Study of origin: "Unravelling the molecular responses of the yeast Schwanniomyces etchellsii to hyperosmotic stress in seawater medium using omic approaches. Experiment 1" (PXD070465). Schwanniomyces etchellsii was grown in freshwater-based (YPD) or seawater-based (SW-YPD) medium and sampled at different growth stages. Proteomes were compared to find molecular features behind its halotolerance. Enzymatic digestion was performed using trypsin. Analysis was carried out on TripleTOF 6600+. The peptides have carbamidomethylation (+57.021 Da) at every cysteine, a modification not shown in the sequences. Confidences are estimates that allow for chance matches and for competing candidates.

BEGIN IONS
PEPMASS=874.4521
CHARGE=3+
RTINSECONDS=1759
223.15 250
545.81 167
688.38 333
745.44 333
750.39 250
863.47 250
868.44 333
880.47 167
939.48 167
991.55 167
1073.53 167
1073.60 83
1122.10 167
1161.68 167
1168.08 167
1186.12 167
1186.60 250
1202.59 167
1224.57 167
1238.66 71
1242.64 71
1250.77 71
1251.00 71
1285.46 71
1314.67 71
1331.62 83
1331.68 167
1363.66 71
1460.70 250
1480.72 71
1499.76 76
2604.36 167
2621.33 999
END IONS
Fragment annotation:
1202.59 y11
1460.70 y13
1122.10 y20++
1186.12 y21++
1242.64 y22++
750.39 b6
863.47 b7
991.55 b8
545.81 b9++
1161.68 b10
1073.60 b9-NH3
223.15 a2
868.44 prec-H2O+++
Candidate sequences: {"HIQELEIKVAEEEAQEGSEALLR": 0.90}
Formula: C112H185N31O41
Calculated mass: 2620.3344 Da
Error: +0.0 ppm
Matched intensity: 40%
Cleavages seen: 9 of 22
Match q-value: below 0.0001